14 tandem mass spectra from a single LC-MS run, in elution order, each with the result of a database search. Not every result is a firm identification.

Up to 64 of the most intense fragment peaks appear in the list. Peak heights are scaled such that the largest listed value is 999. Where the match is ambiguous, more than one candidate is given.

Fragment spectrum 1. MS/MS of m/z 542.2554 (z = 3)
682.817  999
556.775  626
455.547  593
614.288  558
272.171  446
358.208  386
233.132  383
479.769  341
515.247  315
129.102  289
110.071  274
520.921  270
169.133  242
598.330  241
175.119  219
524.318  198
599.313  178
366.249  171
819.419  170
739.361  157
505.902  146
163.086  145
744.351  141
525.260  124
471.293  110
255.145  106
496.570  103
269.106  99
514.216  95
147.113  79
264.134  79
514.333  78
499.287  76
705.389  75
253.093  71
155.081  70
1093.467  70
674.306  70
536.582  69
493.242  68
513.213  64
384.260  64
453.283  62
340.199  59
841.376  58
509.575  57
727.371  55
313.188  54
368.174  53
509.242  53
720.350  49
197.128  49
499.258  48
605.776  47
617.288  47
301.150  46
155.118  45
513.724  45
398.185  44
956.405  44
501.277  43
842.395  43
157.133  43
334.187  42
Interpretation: M(ox)LHDNRN(deam)EPTQPR (prob. 70%) / M(ox)LHDN(deam)RNEPTQPR (prob. 25%)
The doubt is over which residue is modified.
Annotation, assuming the first:
  110.071 H immonium
  175.119 y_1
  197.128 b_2-CH4SO
  233.132 a_2
  253.093 internal HD
  255.145 y_2-NH3
  272.171 y_2
  334.187 b_3-CH4SO
  398.185 b_3
  455.547 y_11(3+)
  493.242 y_12(3+)
  501.277 y_4
  513.213 b_4
  514.216 b_8(2+)
  520.921 parent-CH4SO(3+)
  536.582 parent-NH3(3+)
  556.775 y_9(2+)
  598.330 y_5
  605.776 y_10-NH3(2+)
  614.288 y_10(2+)
  674.306 y_11-NH3(2+)
  682.817 y_11(2+)
  727.371 y_6
  739.361 y_12(2+)
  842.395 y_7

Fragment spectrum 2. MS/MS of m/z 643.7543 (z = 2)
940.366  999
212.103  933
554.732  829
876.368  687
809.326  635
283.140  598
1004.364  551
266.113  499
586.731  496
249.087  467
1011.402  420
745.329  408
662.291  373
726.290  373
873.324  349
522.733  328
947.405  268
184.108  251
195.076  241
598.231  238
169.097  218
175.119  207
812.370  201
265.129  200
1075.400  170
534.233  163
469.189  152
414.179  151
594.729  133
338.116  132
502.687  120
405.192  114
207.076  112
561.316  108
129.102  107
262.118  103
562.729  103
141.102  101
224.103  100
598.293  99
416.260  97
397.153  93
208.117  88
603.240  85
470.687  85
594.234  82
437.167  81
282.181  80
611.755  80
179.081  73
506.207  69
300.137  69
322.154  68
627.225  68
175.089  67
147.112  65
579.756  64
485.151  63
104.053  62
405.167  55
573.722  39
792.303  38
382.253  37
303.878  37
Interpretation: NPAMM(ox)QEMM(diox)R (prob. 50%) / NPAMM(ox)QEM(diox)MR (prob. 40%)
The doubt is over which residue is modified.
Annotation, assuming the first:
  104.053 M immonium
  141.102 internal PA-CO
  169.097 internal PA
  175.119 y_1
  184.108 a_2
  195.076 b_2-NH3
  212.103 b_2
  265.129 b_3-H2O
  266.113 b_3-NH3
  283.140 b_3
  300.137 internal PAM
  397.153 b_4-NH3
  405.167 y_6-CH4SO(2+)
  414.179 b_4
  437.167 y_6(2+)
  469.189 y_3
  470.687 y_7-CH4SO(2+)
  502.687 y_7(2+)
  554.732 y_9-CH4SO(2+)
  586.731 y_9(2+)
  598.231 y_4
  611.755 parent-CH4SO(2+)
  726.290 y_5
  809.326 y_6-CH4SO
  873.324 y_6
  940.366 y_7-CH4SO
  1004.364 y_7
  1011.402 y_8-CH4SO
  1075.400 y_8

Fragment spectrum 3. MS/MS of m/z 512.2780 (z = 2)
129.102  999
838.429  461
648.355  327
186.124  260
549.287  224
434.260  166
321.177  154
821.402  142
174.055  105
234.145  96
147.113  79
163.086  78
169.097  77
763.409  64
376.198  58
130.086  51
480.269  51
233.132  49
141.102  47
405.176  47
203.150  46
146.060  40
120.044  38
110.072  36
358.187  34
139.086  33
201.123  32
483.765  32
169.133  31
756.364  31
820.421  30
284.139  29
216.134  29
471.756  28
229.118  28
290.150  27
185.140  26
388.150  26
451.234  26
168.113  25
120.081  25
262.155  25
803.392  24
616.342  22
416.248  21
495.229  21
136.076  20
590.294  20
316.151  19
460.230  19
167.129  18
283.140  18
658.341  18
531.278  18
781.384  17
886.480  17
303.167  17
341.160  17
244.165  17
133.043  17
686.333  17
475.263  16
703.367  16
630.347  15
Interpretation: GKW(kyn)VDLSSK (prob. 90%)
Annotation:
  129.102 y_1-H2O
  130.086 y_1-NH3
  147.113 y_1
  168.113 b_2-H2O
  169.097 b_2-NH3
  186.124 b_2
  201.123 internal LS
  216.134 y_2-H2O
  229.118 internal DL
  234.145 y_2
  262.155 internal W(kyn)V-CO
  290.150 internal W(kyn)V
  303.167 y_3-H2O
  316.151 internal DLS
  321.177 y_3
  358.187 b_3-H2O
  376.198 b_3
  405.176 internal W(kyn)VD
  416.248 y_4-H2O
  434.260 y_4
  475.263 b_4
  483.765 y_8(2+)
  531.278 y_5-H2O
  549.287 y_5
  590.294 b_5
  630.347 y_6-H2O
  648.355 y_6
  820.421 y_7-H2O
  821.402 y_7-NH3
  838.429 y_7

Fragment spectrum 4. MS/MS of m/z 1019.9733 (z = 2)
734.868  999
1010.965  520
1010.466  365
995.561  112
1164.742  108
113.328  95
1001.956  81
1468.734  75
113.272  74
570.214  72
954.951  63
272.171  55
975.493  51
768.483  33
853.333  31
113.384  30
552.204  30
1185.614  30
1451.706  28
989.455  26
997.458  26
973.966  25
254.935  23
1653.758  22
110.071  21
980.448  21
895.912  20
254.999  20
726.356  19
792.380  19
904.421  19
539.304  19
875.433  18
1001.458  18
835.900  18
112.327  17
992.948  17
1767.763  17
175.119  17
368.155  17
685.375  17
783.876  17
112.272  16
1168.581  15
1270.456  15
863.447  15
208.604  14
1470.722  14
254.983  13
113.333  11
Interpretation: ETHSDGPEQC(cam)ELVQRPR via the M+1 peak (prob. 99%)
Annotation:
  110.071 H immonium
  175.119 y_1
  272.171 y_2
  368.155 b_3
  539.304 y_4-NH3
  552.204 b_5-H2O
  570.214 b_5
  726.356 y_12-NH3(2+)
  734.868 y_12(2+)
  768.483 y_6
  783.876 y_13-NH3(2+)
  792.380 y_13(2+)
  835.900 y_14(2+)
  853.333 b_8
  895.912 y_15-NH3(2+)
  904.421 y_15(2+)
  954.951 y_16(2+)
  1010.466 parent-H2O(2+)
  1010.965 parent-NH3(2+)
  1168.581 y_9-NH3
  1185.614 y_9
  1270.456 b_11
  1451.706 y_12-NH3
  1468.734 y_12
  1653.758 y_14-NH3

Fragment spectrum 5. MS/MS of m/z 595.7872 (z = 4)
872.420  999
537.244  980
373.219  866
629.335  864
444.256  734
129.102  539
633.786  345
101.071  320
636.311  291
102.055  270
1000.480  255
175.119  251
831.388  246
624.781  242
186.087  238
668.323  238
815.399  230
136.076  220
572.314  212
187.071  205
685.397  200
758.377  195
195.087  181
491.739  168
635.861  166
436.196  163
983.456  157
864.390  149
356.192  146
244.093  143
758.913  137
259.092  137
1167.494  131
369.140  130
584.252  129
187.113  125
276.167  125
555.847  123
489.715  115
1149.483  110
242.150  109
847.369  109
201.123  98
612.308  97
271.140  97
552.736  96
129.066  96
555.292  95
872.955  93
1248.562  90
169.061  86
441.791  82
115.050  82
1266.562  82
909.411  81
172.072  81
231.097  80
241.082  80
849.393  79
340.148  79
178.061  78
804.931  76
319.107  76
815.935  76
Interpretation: EEVKEAYM(ox)GNVLQGGEGQAPTR via the M+1 peak (prob. 99%)
Annotation:
  101.071 Q immonium
  102.055 a_1
  115.050 internal GG
  136.076 Y immonium
  169.061 internal GE-H2O
  172.072 internal GN
  175.119 y_1
  186.087 internal QG
  187.071 internal GE
  187.113 y_3(2+)
  231.097 a_2
  241.082 b_2-H2O
  242.150 internal LQ
  244.093 internal GGE
  259.092 b_2
  271.140 internal GNV
  276.167 y_2
  319.107 internal M(ox)GN
  340.148 b_3-H2O
  356.192 y_3-NH3
  373.219 y_3
  444.256 y_4
  489.715 b_8-H2O(2+)
  491.739 y_10-H2O(2+)
  555.292 y_5-NH3
  572.314 y_5
  584.252 b_10(2+)
  612.308 y_6-NH3
  624.781 b_11-H2O(2+)
  629.335 y_6
  633.786 b_11(2+)
  668.323 b_6-H2O
  758.377 y_7
  815.399 y_8
  831.388 b_7-H2O
  849.393 b_7
  872.420 y_9
  983.456 y_10-NH3
  1000.480 y_10
  1149.483 b_10-H2O
  1167.494 b_10
  1248.562 b_11-H2O
  1266.562 b_11

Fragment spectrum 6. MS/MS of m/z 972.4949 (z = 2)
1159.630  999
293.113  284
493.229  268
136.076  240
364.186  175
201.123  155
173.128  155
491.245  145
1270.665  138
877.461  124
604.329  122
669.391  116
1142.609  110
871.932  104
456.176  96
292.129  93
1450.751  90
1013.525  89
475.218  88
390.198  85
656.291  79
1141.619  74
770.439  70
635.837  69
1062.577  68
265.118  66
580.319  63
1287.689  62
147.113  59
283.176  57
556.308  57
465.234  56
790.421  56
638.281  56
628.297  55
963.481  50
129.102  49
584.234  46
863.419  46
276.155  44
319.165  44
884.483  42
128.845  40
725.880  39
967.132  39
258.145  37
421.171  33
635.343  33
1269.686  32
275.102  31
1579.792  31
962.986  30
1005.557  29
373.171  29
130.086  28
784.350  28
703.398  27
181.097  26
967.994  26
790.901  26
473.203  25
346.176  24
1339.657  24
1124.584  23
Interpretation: SIYEYQPGKSSVLTNEK via the M+1 peak (prob. 99%)
Annotation:
  129.102 y_1-H2O
  130.086 y_1-NH3
  136.076 Y immonium
  147.113 y_1
  173.128 a_2
  201.123 b_2
  258.145 y_2-H2O
  265.118 internal YE-CO
  275.102 internal YE-H2O
  276.155 y_2
  283.176 internal PGK
  292.129 internal YQ
  293.113 internal YE
  346.176 b_3-H2O
  364.186 b_3
  373.171 y_3-NH3
  390.198 y_3
  421.171 internal EYQ
  456.176 internal YEY
  465.234 a_4
  475.218 b_4-H2O
  491.245 y_4
  493.229 b_4
  556.308 internal PGKSSV
  580.319 y_11(2+)
  584.234 internal YEYQ
  604.329 y_5
  628.297 a_5
  635.343 y_12-H2O(2+)
  635.837 y_12-NH3(2+)
  638.281 b_5-H2O
  656.291 b_5
  703.398 y_6
  725.880 y_13(2+)
  784.350 b_6
  863.419 y_15-NH3(2+)
  871.932 y_15(2+)
  877.461 y_8
  962.986 parent-H2O(2+)
  963.481 parent-NH3(2+)
  1005.557 y_9
  1062.577 y_10
  1141.619 y_11-H2O
  1142.609 y_11-NH3
  1159.630 y_11
  1269.686 y_12-H2O
  1270.665 y_12-NH3
  1287.689 y_12
  1339.657 b_12
  1450.751 y_13
  1579.792 y_14

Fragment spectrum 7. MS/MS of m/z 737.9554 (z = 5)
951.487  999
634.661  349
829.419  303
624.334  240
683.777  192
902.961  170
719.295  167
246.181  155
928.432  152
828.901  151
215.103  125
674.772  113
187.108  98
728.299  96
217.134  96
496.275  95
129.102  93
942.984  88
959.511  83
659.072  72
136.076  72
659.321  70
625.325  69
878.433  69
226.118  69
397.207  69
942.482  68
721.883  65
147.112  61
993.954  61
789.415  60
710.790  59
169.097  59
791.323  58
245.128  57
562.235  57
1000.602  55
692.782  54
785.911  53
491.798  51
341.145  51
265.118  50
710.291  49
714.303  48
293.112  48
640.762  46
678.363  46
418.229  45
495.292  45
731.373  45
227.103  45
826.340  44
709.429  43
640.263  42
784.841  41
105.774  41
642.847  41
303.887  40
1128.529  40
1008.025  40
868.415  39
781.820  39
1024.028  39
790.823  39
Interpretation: VDPQDGEGHLSSDSSSALPFSQSAPQRDELKGDVK via the M+2 peak (prob. 90%)
Annotation:
  129.102 y_1-H2O
  147.112 y_1
  169.097 internal AP
  187.108 a_2
  215.103 b_2
  217.134 internal PF-CO
  226.118 internal PQ
  245.128 internal PF
  246.181 y_2
  341.145 internal DPQ
  418.229 y_4
  634.661 y_17(3+)
  642.847 y_11(2+)
  678.363 y_12(2+)
  721.883 y_13(2+)
  785.911 y_14(2+)
  790.823 b_16-H2O(2+)
  791.323 b_16-NH3(2+)
  826.340 b_17-H2O(2+)
  902.961 y_16(2+)
  942.482 y_17-H2O(2+)
  942.984 y_17-H2O(2+)+i
  951.487 y_17(2+)
  1008.025 y_18(2+)

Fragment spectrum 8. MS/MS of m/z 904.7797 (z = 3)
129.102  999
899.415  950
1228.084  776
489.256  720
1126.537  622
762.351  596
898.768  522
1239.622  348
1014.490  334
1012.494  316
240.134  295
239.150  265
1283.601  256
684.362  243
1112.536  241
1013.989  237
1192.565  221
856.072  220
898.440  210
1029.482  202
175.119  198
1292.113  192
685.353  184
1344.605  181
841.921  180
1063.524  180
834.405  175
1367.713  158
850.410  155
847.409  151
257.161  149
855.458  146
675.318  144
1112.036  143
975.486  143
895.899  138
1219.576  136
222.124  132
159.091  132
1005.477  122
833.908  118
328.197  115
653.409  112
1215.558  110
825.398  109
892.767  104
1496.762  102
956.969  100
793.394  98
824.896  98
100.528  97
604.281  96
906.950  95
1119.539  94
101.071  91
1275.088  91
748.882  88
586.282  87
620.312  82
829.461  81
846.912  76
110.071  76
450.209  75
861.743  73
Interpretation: KQAEEVNTEWEKLNLHSADWQR via the M+1 peak (prob. 99%)
Annotation:
  101.071 Q immonium
  110.071 H immonium
  159.091 W immonium
  175.119 y_1
  239.150 b_2-H2O
  240.134 b_2-NH3
  257.161 b_2
  328.197 b_3
  450.209 y_7(2+)
  489.256 y_3
  586.282 b_5
  604.281 y_4
  620.312 y_10(2+)
  675.318 y_5
  684.362 y_11(2+)
  685.353 b_6
  748.882 y_12(2+)
  762.351 y_6
  793.394 b_13(2+)
  841.921 y_13(2+)
  850.410 b_14(2+)
  861.743 y_21(3+)
  898.440 parent-H2O(3+)
  898.768 parent-NH3(3+)
  899.415 y_7
  906.950 b_15(2+)
  956.969 y_15(2+)
  975.486 b_16(2+)
  1005.477 y_16-NH3(2+)
  1012.494 y_8
  1013.989 y_16(2+)
  1014.490 y_16(2+)+i
  1029.482 b_9
  1063.524 y_17(2+)
  1112.036 b_19(2+)
  1112.536 b_19(2+)+i
  1119.539 y_18-NH3(2+)
  1126.537 y_9
  1192.565 y_19(2+)
  1215.558 b_10
  1219.576 y_20-NH3(2+)
  1228.084 y_20(2+)
  1239.622 y_10
  1283.601 y_21-NH3(2+)
  1292.113 y_21(2+)
  1344.605 b_11
  1367.713 y_11
  1496.762 y_12

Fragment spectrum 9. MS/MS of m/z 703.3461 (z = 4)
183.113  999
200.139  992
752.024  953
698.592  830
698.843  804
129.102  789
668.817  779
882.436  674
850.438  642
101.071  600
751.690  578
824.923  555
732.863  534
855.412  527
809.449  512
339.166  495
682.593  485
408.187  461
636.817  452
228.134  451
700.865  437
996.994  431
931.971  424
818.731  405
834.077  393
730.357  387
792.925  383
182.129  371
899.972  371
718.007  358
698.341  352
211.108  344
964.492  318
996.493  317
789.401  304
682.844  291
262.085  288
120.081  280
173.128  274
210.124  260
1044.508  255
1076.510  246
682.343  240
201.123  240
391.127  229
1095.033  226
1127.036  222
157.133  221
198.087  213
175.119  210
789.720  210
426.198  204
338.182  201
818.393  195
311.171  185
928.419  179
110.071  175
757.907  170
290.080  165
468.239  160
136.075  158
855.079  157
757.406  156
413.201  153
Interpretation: QVQSLTC(cam)EVDALKGTNESLERQM(ox)R via the M+2 peak (prob. 99%)
Annotation:
  101.071 a_1
  173.128 internal SL-CO
  175.119 y_1
  183.113 internal SL-H2O
  200.139 a_2
  201.123 internal SL
  210.124 b_2-H2O
  211.108 b_2-NH3
  228.134 b_2
  262.085 internal TC(cam)
  290.080 internal C(cam)E
  338.182 b_3-H2O
  339.166 b_3-NH3
  391.127 internal TC(cam)E
  426.198 b_4-NH3
  468.239 y_7(2+)
  636.817 y_11-CH4SO(2+)
  668.817 y_11(2+)
  698.341 parent-H2O(4+)
  698.592 parent-NH3(4+)
  698.843 parent-NH3(4+)+i
  700.865 y_12-CH4SO(2+)
  718.007 y_18(3+)
  732.863 y_12(2+)
  751.690 y_19(3+)
  752.024 y_19(3+)+i
  757.406 y_13-CH4SO(2+)
  757.907 y_13-CH4SO(2+)+i
  789.401 y_13(2+)
  792.925 y_14-CH4SO(2+)
  818.393 y_21(3+)
  818.731 y_21(3+)+i
  824.923 y_14(2+)
  850.438 y_15-CH4SO(2+)
  882.436 y_15(2+)
  899.972 y_16-CH4SO(2+)
  928.419 b_8-H2O
  931.971 y_16(2+)
  964.492 y_17-CH4SO(2+)
  996.493 y_17(2+)
  996.994 y_17(2+)+i
  1044.508 y_18-CH4SO(2+)
  1076.510 y_18(2+)
  1095.033 y_19-CH4SO(2+)
  1127.036 y_19(2+)

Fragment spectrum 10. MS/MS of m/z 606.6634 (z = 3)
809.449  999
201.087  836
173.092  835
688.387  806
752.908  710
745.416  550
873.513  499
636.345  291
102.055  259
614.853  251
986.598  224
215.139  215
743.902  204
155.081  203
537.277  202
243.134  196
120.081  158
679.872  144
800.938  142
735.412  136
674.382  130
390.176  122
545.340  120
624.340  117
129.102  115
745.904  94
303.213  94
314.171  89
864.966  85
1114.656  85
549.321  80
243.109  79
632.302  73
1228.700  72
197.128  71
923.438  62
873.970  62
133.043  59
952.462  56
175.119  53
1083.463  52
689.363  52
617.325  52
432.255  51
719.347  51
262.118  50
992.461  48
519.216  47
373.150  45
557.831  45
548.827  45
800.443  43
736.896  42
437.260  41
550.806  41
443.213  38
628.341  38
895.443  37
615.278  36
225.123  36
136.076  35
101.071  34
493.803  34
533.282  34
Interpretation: AQ(deam)LEFNQIKAEIERK (prob. 99%)
Annotation:
  101.071 Q immonium
  102.055 E immonium
  120.081 F immonium
  129.102 y_1-H2O
  173.092 a_2
  201.087 b_2
  215.139 internal Q(deam)L-CO
  243.109 internal NQ
  243.134 internal Q(deam)L
  262.118 internal FN
  303.213 y_2
  314.171 b_3
  390.176 internal FNQ
  432.255 y_3
  437.260 y_7(2+)
  443.213 b_4
  493.803 y_8(2+)
  519.216 internal EFNQ
  545.340 y_4
  548.827 y_9-H2O(2+)
  549.321 y_9-NH3(2+)
  557.831 y_9(2+)
  614.853 y_10(2+)
  674.382 y_5
  679.872 y_11-NH3(2+)
  688.387 y_11(2+)
  743.902 y_12-H2O(2+)
  745.416 y_6
  752.908 y_12(2+)
  800.443 y_13-H2O(2+)
  800.938 y_13-NH3(2+)
  809.449 y_13(2+)
  864.966 y_14-H2O(2+)
  873.513 y_7
  873.970 y_14(2+)
  986.598 y_8
  1114.656 y_9
  1228.700 y_10

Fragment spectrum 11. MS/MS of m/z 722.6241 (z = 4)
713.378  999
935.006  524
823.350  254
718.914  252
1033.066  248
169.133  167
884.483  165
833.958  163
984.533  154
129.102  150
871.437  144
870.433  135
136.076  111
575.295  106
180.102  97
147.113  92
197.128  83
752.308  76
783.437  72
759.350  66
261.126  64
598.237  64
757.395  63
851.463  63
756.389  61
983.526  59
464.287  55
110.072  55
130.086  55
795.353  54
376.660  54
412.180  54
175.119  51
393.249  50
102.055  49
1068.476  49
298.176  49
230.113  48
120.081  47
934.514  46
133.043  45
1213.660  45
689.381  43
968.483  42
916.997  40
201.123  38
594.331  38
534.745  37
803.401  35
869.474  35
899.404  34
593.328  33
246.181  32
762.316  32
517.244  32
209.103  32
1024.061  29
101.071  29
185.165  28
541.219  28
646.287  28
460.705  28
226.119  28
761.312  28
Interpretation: AHNM(ox)AGPGAPVTTTEPVTVQ(deam)EILQRPR (prob. 45%) / AHNM(ox)AGPGAPVTTTEPVTVQEILQ(deam)RPR (prob. 40%)
The doubt is over which residue is modified.
Annotation, assuming the first:
  101.071 Q immonium
  102.055 E immonium
  110.072 H immonium
  175.119 y_1
  209.103 b_2
  226.119 internal AGP
  298.176 internal PVT
  376.660 b_8(2+)
  412.180 b_9(2+)
  460.705 b_10(2+)
  541.219 b_5
  598.237 b_6
  718.914 y_12(2+)
  752.308 b_8
  759.350 b_9-CH4SO
  783.437 y_13(2+)
  795.353 a_9
  823.350 b_9
  833.958 y_14(2+)
  884.483 y_15(2+)
  935.006 y_16(2+)
  984.533 y_17(2+)
  1024.061 y_18-H2O(2+)
  1033.066 y_18(2+)

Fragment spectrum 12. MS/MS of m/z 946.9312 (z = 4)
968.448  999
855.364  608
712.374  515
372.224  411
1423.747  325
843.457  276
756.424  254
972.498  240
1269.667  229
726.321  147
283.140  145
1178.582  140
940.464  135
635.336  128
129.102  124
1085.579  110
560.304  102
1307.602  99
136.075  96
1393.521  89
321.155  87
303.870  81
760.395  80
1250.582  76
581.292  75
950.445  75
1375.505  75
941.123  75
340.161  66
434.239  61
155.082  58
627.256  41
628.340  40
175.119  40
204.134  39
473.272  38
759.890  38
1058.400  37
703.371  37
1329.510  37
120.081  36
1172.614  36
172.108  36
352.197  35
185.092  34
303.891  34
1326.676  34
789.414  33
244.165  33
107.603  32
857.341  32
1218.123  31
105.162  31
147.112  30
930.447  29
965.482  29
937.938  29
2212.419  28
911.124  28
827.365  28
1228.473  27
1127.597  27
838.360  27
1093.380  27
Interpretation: THLC(cam)DVEIPGQGPM(ox)C(cam)ESNSTMPGPSLESPVSTPAGK via the M+1 peak (prob. 60%) / THLC(cam)DVEIPGQGPMC(cam)ESNSTM(ox)PGPSLESPVSTPAGK via the M+1 peak (prob. 35%)
The doubt is over which residue is modified.
Annotation, assuming the first:
  129.102 y_1-H2O
  147.112 y_1
  155.082 internal PG
  185.092 internal PS
  204.134 y_2
  283.140 internal PGQ
  340.161 internal PGQG
  352.197 b_3
  372.224 y_4
  473.272 y_5
  560.304 y_6
  581.292 internal PGPSLE
  627.256 b_5
  635.336 y_13(2+)
  703.371 y_15-H2O(2+)
  712.374 y_15(2+)
  726.321 b_6
  756.424 y_8
  827.365 a_7
  843.457 y_9
  855.364 b_7
  950.445 b_8-H2O
  968.448 b_8
  972.498 y_10
  1085.579 y_11
  1172.614 y_12
  1250.582 b_11
  1269.667 y_13
  1307.602 b_12
  1326.676 y_14
  1423.747 y_15

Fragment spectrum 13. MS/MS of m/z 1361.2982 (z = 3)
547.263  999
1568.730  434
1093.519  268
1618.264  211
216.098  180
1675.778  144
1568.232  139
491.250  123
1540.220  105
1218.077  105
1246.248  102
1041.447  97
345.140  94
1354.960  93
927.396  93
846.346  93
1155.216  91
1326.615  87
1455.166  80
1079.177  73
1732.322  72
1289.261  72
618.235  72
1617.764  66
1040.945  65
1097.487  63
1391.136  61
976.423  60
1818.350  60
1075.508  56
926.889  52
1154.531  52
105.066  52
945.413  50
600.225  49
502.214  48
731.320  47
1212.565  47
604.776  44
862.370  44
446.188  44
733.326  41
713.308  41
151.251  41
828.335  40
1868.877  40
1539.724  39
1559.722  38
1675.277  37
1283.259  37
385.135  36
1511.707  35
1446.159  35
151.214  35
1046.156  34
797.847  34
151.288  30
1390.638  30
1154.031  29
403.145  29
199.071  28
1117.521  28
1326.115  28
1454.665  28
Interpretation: SQETGDLDVGGLQETDKIIEVEEEQEDPYLNDRC(cam)R via the M+2 peak (prob. 75%) / SQETGDLDVGGLQ(deam)ETDKIIEVEEEQEDPYLNDRC(cam)R via the M+1 peak (prob. 20%)
Deamidation and a 13C precursor both add about 1 Da.
Annotation, assuming the first:
  199.071 b_2-NH3
  216.098 b_2
  345.140 b_3
  403.145 internal ETGD
  446.188 b_4
  491.250 y_3
  547.263 y_8(2+)
  600.225 b_6-H2O
  604.776 y_9(2+)
  618.235 b_6
  713.308 b_7-H2O
  731.320 b_7
  733.326 y_11(2+)
  797.847 y_12(2+)
  828.335 b_8-H2O
  846.346 b_8
  862.370 y_13(2+)
  926.889 y_14(2+)
  927.396 b_9-H2O
  945.413 b_9
  976.423 y_15(2+)
  1040.945 y_16(2+)
  1041.447 b_11-H2O
  1075.508 y_8-H2O
  1093.519 y_8
  1097.487 y_17(2+)
  1154.031 y_18(2+)
  1154.531 b_12-H2O
  1218.077 y_19(2+)
  1326.115 y_21(2+)
  1326.615 y_21(2+)+i
  1354.960 parent-NH3(3+)
  1390.638 y_22(2+)
  1391.136 y_22(2+)+i
  1446.159 y_23-NH3(2+)
  1454.665 y_23(2+)
  1455.166 y_23(2+)+i
  1539.724 y_25(2+)
  1540.220 y_25(2+)+i
  1559.722 y_26-NH3(2+)
  1568.232 y_26(2+)
  1568.730 y_26(2+)+i
  1617.764 y_27(2+)
  1618.264 y_27(2+)+i
  1675.277 y_28(2+)
  1675.778 y_28(2+)+i
  1868.877 b_18-H2O

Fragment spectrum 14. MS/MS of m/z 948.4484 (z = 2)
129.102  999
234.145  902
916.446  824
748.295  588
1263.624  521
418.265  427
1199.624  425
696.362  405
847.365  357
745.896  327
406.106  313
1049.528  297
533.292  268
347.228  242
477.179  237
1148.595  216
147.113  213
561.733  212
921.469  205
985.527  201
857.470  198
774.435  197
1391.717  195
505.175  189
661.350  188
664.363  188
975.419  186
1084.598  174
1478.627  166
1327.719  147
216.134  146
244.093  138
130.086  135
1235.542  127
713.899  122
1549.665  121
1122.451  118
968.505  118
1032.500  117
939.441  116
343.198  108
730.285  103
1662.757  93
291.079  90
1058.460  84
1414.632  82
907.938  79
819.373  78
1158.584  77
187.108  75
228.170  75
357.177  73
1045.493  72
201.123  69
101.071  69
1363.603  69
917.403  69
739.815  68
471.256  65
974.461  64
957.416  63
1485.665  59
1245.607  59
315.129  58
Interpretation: C(pyrocam)FDVKDVQM(ox)LQDAISK (prob. 75%)
Annotation:
  101.071 Q immonium
  129.102 y_1-H2O
  130.086 y_1-NH3
  147.113 y_1
  201.123 internal IS
  216.134 y_2-H2O
  228.170 internal VK
  234.145 y_2
  244.093 internal QD
  291.079 b_2
  315.129 internal QDA
  343.198 internal DVK
  347.228 y_3
  357.177 internal LQD
  406.106 b_3
  418.265 y_4
  471.256 internal KDVQ
  477.179 a_4
  505.175 b_4
  533.292 y_5
  561.733 b_9(2+)
  661.350 y_6
  664.363 y_12-CH4SO(2+)
  696.362 y_12(2+)
  713.899 y_13-CH4SO(2+)
  730.285 b_6-H2O
  739.815 b_12(2+)
  745.896 y_13(2+)
  748.295 b_6
  774.435 y_7
  819.373 a_7
  847.365 b_7
  857.470 y_8-CH4SO
  916.446 parent-CH4SO(2+)
  921.469 y_8
  939.441 parent-H2O(2+)
  957.416 b_8-H2O
  975.419 b_8
  985.527 y_9-CH4SO
  1032.500 y_9-NH3
  1049.528 y_9
  1058.460 b_9-CH4SO
  1084.598 y_10-CH4SO
  1122.451 b_9
  1148.595 y_10
  1199.624 y_11-CH4SO
  1235.542 b_10
  1245.607 y_11-H2O
  1263.624 y_11
  1327.719 y_12-CH4SO
  1363.603 b_11
  1391.717 y_12
  1414.632 b_12-CH4SO
  1478.627 b_12
  1485.665 b_13-CH4SO
  1549.665 b_13
  1662.757 b_14

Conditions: The sample was sourced from Homo sapiens. The sample: material: right atrium biopsy; clinical group: mitral valve regurgitation; fraction: 1. Enzyme used for proteolysis: trypsin. Run on Q Exactive, fragmented with HCD.